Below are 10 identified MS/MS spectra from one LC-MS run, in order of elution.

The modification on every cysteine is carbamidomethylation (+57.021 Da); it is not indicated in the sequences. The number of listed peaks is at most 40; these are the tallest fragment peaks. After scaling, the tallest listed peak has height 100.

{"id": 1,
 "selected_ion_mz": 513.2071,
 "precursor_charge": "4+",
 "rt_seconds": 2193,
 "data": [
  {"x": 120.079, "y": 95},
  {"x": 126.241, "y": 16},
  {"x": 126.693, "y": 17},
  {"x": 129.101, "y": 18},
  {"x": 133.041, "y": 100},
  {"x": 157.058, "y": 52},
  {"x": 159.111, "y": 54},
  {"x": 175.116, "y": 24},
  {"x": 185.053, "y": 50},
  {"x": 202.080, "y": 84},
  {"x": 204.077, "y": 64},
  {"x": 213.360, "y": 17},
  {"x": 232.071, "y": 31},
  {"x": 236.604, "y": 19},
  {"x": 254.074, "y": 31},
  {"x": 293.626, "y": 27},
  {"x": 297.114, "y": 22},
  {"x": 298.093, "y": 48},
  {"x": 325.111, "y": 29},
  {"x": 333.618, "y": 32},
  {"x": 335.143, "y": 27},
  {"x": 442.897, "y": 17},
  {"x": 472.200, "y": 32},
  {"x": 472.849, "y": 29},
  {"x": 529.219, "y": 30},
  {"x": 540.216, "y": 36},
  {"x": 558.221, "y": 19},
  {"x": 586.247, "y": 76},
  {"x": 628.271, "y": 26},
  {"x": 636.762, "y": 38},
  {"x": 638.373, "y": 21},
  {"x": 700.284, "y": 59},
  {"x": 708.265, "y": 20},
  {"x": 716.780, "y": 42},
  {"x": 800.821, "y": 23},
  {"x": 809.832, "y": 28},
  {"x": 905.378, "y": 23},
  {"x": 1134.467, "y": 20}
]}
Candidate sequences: {"SNCASVCHTEGFNGGHCR": "very likely, 90%"}
Interpreted peaks:
imm. F	120.079
imm. C(cam)	133.041
y1	175.116
b2-17	185.053
b2	202.080
y3(2+)	236.604
y5(2+)	293.626
y2	335.143
y3	472.200
y4	529.219
y5	586.247
y6	700.284
y14-17(2+)	800.821
y10	1134.467

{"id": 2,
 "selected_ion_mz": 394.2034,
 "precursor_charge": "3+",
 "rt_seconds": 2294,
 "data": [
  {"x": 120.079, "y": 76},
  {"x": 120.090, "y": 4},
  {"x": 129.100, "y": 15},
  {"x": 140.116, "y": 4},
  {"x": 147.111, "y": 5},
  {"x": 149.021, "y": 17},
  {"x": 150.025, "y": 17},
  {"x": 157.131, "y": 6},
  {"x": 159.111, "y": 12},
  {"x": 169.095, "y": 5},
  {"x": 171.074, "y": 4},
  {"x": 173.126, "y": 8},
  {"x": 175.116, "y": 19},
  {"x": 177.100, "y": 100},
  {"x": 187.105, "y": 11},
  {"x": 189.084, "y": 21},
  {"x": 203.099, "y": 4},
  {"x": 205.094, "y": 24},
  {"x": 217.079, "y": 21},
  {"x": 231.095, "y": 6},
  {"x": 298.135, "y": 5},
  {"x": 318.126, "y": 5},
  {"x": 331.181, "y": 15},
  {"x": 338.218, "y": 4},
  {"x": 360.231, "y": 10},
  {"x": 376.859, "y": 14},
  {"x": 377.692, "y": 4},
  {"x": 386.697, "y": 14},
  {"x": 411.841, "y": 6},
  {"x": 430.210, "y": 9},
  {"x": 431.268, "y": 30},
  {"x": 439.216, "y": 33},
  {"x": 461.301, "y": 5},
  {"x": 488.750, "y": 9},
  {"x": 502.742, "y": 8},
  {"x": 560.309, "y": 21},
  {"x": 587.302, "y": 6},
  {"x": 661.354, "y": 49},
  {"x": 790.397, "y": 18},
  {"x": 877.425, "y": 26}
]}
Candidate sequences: {"GFVSETEAGKR": "near certain, 99%"}
Interpreted peaks:
imm. F	120.079
internal VS-28	159.111
internal VS-18	169.095
y1	175.116
a2	177.100
internal VS	187.105
internal SE-28	189.084
internal ET-28	203.099
b2	205.094
internal SE	217.079
internal ET	231.095
internal SET	318.126
y6(2+)	331.181
y3	360.231
y7-18(2+)	386.697
y8-18(2+)	430.210
y4	431.268
y8(2+)	439.216
y9(2+)	488.750
y5	560.309
y6	661.354
y7	790.397
y8	877.425

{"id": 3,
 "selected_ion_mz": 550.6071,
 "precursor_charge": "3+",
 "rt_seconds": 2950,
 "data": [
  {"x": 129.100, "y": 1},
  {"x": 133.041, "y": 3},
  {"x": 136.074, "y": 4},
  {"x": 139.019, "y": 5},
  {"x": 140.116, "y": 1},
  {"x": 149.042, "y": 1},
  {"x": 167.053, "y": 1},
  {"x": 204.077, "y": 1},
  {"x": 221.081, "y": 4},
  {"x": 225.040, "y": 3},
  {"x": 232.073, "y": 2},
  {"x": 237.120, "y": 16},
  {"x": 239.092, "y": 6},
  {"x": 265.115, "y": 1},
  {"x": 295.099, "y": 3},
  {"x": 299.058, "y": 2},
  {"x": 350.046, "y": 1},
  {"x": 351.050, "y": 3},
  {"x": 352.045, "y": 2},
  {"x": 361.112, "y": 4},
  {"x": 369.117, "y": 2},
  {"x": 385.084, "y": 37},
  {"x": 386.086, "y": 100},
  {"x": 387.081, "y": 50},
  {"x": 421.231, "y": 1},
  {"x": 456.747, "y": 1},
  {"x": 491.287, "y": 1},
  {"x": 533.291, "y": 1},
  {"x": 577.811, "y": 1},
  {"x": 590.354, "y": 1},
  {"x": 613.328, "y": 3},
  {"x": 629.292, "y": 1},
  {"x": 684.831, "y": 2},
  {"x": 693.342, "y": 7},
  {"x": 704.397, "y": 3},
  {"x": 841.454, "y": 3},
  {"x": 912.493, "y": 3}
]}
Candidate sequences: {"TYCAEIAHNVSTRK": "near certain, 99%"}
Interpreted peaks:
y1-18	129.100
imm. C(cam)	133.041
imm. Y	136.074
a2	237.120
b2	265.115
y7(2+)	421.231
y8(2+)	456.747
y4	491.287
y10(2+)	577.811
y5	590.354
y11(2+)	613.328
y12-17(2+)	684.831
y12(2+)	693.342
y6	704.397
y7	841.454
y8	912.493

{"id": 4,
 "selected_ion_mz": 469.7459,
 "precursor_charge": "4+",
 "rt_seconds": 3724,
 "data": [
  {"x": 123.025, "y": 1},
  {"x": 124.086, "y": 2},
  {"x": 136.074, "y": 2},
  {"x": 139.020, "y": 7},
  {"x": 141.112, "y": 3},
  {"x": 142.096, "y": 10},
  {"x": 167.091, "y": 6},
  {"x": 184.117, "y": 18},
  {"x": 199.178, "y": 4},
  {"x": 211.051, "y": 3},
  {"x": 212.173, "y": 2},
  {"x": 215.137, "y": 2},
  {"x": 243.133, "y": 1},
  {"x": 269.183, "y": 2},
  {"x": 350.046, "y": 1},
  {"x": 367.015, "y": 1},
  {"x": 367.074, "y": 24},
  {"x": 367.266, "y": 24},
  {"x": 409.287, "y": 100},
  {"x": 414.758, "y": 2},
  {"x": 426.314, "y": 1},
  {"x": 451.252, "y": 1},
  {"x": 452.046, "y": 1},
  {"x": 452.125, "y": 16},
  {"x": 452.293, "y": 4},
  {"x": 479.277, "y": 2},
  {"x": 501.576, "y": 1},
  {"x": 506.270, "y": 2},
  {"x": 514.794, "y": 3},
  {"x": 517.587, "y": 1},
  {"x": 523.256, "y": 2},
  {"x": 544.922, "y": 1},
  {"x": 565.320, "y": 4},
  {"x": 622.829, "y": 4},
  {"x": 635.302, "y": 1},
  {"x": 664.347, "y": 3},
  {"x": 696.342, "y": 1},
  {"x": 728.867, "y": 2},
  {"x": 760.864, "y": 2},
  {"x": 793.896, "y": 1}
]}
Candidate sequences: {"ILEEM[Oxidation]DTAEKALQRGR": "very likely, 90%"}
Interpreted peaks:
a2	199.178
y7(2+)	414.758
y8(2+)	479.277
y9(2+)	514.794
y10(2+)	565.320
y11(2+)	622.829
y12-64(2+)	664.347
y12(2+)	696.342
y13-64(2+)	728.867
y13(2+)	760.864

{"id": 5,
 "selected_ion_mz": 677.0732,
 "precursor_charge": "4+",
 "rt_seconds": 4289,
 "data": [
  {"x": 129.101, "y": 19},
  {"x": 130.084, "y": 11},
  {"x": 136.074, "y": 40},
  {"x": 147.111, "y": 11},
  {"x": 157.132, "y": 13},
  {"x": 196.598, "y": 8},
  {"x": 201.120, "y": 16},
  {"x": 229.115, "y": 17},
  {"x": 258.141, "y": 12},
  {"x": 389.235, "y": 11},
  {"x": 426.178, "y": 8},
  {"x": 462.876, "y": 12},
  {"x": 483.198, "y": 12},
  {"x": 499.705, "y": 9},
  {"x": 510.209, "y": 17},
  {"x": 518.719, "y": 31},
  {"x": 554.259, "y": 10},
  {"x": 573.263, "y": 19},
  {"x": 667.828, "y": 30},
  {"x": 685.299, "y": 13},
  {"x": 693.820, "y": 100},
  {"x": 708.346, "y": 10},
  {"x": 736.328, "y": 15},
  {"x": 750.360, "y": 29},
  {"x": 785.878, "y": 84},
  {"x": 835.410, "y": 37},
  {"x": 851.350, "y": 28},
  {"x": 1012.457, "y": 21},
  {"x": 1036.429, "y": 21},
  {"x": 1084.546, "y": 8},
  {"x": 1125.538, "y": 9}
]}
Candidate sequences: {"GRGGSTGYDNAVALPAGGRGDEEELEK": "very likely, 90%"}
Interpreted peaks:
y1-18	129.101
y1-17	130.084
imm. Y	136.074
y1	147.111
y2-18	258.141
y3	389.235
b9(2+)	426.178
y13(3+)	462.876
b10(2+)	483.198
b11-17(2+)	510.209
b11(2+)	518.719
b7	573.263
y13-17(2+)	685.299
y13(2+)	693.820
b8	736.328
y14(2+)	750.360
y15(2+)	785.878
y16(2+)	835.410
b9	851.350
b11	1036.429

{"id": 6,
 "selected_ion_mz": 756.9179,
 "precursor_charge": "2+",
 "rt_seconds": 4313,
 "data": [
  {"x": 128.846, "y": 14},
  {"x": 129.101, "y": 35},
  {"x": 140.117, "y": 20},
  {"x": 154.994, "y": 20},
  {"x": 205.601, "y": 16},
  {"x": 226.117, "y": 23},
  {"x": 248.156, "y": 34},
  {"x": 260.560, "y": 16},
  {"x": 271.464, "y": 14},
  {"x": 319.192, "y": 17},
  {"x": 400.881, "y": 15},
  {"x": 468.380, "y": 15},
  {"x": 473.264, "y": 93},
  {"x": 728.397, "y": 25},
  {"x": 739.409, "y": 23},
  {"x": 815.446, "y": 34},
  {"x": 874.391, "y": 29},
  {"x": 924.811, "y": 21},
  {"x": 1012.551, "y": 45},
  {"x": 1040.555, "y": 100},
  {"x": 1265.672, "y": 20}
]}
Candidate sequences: {"FRLNNLGPQPGATK": "very likely, 90%"}
Interpreted peaks:
y1-18	129.101
internal PQ	226.117
y2	248.156
y3	319.192
y5	473.264
b7	815.446
a9	1012.551
b9	1040.555
b12	1265.672

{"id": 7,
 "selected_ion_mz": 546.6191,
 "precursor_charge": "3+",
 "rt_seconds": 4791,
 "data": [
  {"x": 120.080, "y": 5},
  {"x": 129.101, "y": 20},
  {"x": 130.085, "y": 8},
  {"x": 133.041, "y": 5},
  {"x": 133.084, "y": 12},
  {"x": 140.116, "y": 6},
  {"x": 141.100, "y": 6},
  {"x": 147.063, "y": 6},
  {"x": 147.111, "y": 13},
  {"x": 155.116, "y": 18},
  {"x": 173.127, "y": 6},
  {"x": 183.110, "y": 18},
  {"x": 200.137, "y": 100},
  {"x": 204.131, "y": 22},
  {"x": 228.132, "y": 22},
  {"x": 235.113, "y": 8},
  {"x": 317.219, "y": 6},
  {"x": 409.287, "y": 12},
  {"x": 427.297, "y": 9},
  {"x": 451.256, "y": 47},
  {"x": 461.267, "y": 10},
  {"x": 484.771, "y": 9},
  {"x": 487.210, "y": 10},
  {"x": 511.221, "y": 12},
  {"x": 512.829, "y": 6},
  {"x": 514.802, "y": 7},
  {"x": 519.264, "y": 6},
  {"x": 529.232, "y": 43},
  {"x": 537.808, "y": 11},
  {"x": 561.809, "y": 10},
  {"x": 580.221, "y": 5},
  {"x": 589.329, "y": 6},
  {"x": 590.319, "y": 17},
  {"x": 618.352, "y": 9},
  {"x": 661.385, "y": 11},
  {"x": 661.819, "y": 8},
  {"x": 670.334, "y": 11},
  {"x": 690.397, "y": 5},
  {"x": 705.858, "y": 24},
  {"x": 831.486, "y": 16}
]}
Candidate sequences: {"NIACGPGHGISIGSLGK": "near certain, 99%"}
Interpreted peaks:
y1-18	129.101
y1-17	130.085
imm. C(cam)	133.041
y1	147.111
a2	200.137
y2	204.131
b2	228.132
y3	317.219
y5	461.267
y10(2+)	484.771
y12(2+)	561.809
y13(2+)	590.319
y7	661.385
y14-17(2+)	661.819
y14(2+)	670.334
y15(2+)	705.858
y9	831.486

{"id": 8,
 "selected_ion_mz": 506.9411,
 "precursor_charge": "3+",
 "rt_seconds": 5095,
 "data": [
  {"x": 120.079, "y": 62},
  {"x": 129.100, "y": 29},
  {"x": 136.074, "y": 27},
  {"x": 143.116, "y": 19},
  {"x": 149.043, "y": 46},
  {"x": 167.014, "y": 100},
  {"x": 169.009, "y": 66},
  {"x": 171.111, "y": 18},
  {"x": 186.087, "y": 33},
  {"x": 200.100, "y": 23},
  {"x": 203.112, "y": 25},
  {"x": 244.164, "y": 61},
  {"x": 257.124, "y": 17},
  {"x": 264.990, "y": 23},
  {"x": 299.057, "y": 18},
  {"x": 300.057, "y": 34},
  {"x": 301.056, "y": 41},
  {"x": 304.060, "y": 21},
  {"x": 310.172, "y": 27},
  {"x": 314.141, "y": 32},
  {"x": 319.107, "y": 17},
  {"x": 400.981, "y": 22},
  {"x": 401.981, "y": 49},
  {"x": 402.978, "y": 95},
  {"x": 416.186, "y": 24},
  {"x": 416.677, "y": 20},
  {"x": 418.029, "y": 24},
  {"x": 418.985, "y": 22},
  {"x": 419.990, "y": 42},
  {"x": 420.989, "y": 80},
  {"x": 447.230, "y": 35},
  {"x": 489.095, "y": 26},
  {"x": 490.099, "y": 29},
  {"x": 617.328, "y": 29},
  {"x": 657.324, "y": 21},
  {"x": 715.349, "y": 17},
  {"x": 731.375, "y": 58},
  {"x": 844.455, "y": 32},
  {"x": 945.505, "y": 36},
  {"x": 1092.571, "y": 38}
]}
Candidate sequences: {"IGGAQFTLNGIHYK": "near certain, 99%"}
Interpreted peaks:
imm. F	120.079
y1-18	129.100
imm. Y	136.074
a2	143.116
b2	171.111
internal GGA	186.087
y2	310.172
internal GGAQ	314.141
y3	447.230
y5	617.328
b7-18	657.324
y6	731.375
y7	844.455
y8	945.505
y9	1092.571

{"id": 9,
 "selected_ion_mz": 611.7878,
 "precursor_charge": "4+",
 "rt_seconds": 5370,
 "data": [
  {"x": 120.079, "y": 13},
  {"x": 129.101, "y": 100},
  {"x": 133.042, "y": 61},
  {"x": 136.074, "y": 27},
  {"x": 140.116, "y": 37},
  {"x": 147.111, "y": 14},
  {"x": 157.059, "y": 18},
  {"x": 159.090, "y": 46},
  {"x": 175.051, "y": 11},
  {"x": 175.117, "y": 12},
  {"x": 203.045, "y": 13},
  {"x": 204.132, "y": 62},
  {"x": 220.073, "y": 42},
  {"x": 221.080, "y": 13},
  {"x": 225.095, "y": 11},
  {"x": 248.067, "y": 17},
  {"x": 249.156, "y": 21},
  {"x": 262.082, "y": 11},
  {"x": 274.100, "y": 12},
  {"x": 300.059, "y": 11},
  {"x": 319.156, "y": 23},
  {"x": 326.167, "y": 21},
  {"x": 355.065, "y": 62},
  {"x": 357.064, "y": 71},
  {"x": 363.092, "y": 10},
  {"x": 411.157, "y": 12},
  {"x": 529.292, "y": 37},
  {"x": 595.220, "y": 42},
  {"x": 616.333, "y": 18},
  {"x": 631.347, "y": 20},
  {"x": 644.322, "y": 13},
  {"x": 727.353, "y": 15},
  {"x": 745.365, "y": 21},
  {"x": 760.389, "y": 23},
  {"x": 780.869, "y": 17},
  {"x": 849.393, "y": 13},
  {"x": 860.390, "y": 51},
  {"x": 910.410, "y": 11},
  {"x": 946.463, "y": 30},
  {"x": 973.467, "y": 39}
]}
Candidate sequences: {"CSDGTILHTGDWKIDESPLDGK": "near certain, 99%"}
Interpreted peaks:
y1-18	129.101
a1	133.042
y1	147.111
imm. W	159.090
y2	204.132
a2	220.073
b2	248.067
internal DGT	274.100
y3	319.156
internal PLD	326.167
b3	363.092
internal HTGD	411.157
y5	529.292
y11(2+)	644.322
y7-18	727.353
y7	745.365
y14(2+)	780.869
y15(2+)	849.393
y8	860.390
y9	973.467

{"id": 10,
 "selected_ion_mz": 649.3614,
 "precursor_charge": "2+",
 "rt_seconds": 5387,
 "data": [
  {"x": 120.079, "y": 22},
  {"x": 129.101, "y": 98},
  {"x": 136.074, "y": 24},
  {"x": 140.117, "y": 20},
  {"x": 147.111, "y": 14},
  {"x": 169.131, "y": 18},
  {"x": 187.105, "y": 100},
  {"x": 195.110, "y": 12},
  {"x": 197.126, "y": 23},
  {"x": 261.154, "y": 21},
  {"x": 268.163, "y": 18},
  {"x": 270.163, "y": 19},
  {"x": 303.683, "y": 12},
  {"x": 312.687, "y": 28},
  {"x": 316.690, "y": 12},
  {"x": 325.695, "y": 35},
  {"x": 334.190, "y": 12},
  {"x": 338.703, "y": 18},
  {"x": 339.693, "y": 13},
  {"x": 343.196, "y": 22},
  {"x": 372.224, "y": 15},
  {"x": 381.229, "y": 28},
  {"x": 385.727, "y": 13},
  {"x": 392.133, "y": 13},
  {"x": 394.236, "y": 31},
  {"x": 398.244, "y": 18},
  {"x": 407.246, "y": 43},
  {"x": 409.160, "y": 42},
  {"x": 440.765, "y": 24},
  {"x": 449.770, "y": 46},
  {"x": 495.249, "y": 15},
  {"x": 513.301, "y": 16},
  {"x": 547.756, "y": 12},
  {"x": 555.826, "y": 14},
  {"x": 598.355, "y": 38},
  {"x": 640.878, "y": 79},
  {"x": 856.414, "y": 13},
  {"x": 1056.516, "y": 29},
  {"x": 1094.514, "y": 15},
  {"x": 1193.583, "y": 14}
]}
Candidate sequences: {"KLTVFDVSFNK": "very likely, 90%"}
Interpreted peaks:
imm. F	120.079
y1-18	129.101
y1	147.111
y2	261.154
y4	495.249
y7	856.414
y9	1056.516

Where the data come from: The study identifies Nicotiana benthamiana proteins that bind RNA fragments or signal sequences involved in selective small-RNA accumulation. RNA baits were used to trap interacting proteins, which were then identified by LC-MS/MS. Recorded for this sample: organism: Nicotiana benthamiana. The sample was digested using trypsin. Note that the data were acquired on Orbitrap Exploris 480 with HCD fragmentation.